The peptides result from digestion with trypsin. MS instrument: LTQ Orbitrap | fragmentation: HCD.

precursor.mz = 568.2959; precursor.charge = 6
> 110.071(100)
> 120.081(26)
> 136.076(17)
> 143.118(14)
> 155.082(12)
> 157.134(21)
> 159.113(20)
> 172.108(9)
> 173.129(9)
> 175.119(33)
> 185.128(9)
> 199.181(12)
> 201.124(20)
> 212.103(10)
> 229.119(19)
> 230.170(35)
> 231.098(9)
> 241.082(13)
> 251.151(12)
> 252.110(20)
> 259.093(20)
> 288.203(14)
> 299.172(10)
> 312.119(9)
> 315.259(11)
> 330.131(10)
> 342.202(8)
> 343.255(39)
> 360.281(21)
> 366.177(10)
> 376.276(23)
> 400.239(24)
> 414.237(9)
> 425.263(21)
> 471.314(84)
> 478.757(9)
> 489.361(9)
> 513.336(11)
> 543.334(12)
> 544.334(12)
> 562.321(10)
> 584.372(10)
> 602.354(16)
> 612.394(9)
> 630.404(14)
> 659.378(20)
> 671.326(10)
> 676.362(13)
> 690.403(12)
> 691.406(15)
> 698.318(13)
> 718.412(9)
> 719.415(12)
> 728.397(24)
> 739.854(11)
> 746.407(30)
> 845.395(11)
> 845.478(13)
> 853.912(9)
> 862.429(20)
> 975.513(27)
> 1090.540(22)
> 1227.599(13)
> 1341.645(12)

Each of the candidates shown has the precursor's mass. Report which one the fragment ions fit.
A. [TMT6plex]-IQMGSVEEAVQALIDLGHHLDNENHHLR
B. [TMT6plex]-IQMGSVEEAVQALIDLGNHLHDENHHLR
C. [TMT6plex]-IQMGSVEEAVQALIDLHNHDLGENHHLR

It's C: [TMT6plex]-IQMGSVEEAVQALIDLHNHDLGENHHLR.

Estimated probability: 99%
Fragment annotation: H immonium at 110.071 | int AL-CO at 157.134 | y1 at 175.119 | int AL at 185.128 | int VE-CO at 201.124 | int VE at 229.119 | tag ion at 230.170 | int EE-CO at 231.098 | int EE-H2O at 241.082 | int LH at 251.151 | int HN at 252.110 | int EE at 259.093 | y2 at 288.203 | int AVQ at 299.172 | int EEA-H2O at 312.119 | a1 at 315.259 | int EEA at 330.131 | int LID at 342.202 | b1 at 343.255 | int DLH at 366.177 | y3 at 425.263 | b2 at 471.314 | y4 at 562.321 | b3 at 602.354 | b4 at 659.378 | y11++ at 671.326 | y5 at 676.362 | a5 at 718.412 | b5-H2O at 728.397 | y12++ at 739.854 | b5 at 746.407 | y7-NH3 at 845.395 | b6 at 845.478 | y14++ at 853.912 | y7 at 862.429 | y8 at 975.513 | y9 at 1090.540 | y10 at 1227.599 | y11 at 1341.645